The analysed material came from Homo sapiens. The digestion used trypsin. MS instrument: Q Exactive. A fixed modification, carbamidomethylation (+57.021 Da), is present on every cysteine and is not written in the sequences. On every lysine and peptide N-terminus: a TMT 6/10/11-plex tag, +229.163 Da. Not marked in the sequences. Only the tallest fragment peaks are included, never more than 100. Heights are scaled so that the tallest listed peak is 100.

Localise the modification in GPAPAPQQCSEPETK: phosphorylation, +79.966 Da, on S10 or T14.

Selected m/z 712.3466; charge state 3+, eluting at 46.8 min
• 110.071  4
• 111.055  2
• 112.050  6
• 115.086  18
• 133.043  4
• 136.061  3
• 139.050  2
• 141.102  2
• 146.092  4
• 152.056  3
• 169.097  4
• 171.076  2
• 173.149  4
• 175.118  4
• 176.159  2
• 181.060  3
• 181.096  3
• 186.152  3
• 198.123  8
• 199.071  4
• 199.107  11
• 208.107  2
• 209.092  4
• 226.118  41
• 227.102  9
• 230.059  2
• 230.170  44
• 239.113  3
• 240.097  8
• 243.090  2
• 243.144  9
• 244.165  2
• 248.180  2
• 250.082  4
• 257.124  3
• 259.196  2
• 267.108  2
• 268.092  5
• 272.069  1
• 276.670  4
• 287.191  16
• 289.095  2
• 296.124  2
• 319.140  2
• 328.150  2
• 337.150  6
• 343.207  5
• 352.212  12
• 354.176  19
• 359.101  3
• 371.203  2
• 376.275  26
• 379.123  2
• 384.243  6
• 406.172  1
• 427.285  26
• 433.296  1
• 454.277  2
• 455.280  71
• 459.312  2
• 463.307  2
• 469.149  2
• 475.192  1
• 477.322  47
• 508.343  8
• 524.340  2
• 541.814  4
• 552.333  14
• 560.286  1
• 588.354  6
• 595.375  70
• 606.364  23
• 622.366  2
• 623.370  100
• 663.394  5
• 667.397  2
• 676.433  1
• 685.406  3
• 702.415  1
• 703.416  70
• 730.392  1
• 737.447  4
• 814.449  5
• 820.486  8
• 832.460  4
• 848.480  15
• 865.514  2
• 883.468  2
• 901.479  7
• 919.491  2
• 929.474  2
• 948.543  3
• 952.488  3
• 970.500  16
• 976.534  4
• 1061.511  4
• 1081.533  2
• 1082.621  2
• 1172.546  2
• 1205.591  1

With the modification at S10, the peptide reads GPAPAPQQCS[+79.9663]EPETK. A fit to y2 at 477.322, y3 at 606.364 and y4 at 703.416 is obtained with S10 and not with T14.

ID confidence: 0.99
Interpreted peaks: 376.28 y1 | 477.32 y2 | 606.36 y3 | 703.42 y4 | 352.21 y4^2 | 832.46 y5 | 287.19 b1 | 384.24 b2 | 455.28 b3 | 552.33 b4 | 623.37 b5 | 848.48 b7 | 976.53 b8 | 459.31 y2-H2O | 588.35 y3-H2O | 685.41 y4-H2O | 343.21 y4-H2O^2 | 814.45 y5-H2O | 901.48 y6-H3PO4 | 1061.51 y7-H3PO4 | 702.42 b6-H2O | 1205.59 b10-H3PO4 | 259.20 a1 | 427.29 a3 | 524.34 a4 | 595.38 a5 | 820.49 a7 | 948.54 a8 | 141.10 int PA-CO | 169.10 int PA | 198.12 int PQ-CO | 199.11 int EP-CO | 209.09 int EP-H2O | 226.12 int PQ | 227.10 int EP | 257.12 int QQ | 289.10 int QC | 328.15 int PET | 354.18 int PQQ | 133.04 imm(C(cam)) | 230.17 tag ion